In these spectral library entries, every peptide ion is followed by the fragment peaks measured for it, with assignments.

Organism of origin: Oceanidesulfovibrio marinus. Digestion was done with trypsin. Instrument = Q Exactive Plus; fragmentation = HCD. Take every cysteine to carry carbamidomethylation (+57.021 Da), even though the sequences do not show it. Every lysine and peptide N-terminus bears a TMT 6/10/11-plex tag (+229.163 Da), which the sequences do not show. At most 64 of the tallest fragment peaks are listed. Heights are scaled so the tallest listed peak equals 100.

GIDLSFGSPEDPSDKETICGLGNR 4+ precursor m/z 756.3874
120.081 90 Imm-F
145.061 3 int. GS
175.119 5 y1
185.092 3 int. SP
196.107 3
199.108 9 int. PE-CO
205.097 6 int. FG
207.113 3 int. SF-CO
220.358 3
224.103 2
227.102 10 int. PE
230.170 7 tag ion
235.108 3 int. SF
292.129 6 int. SFG
296.123 3
342.129 25 int. PED
346.183 5 y3
349.207 9
358.212 5
376.275 4
400.275 4 b2
408.743 3
422.741 10
429.160 3 int. SPED
460.256 9
468.173 4
515.302 25 b3
516.297 7
529.298 3
559.292 5 y13³⁺
628.386 22 b4
666.996 3
673.000 22 y16³⁺
676.319 12 y6
687.424 3 a5
688.879 20 y10²⁺
697.407 35 b5-H2O
715.016 3
715.418 49 b5
746.395 4 y11²⁺
786.422 3 int. PSDKE
789.403 5 y7
829.429 5 y13-H2O²⁺
830.422 4
834.490 4 a6
837.934 3
838.435 100 y13²⁺
844.475 4 b6-H2O
862.486 11 b6
887.452 2
890.446 4 y8
895.949 20 y14²⁺
919.508 14 b7
951.470 3 y15-H2O²⁺
960.470 9 y15²⁺
978.548 6 a8
988.530 5 b8-H2O
1006.540 18 b8
1008.996 40 y16²⁺
1019.493 2 y9
1052.511 3 y17²⁺
1053.015 5 y17²⁺ M+1
1072.018 4 y18-H2O²⁺
1081.023 10 y18²⁺
Match confidence: 0.99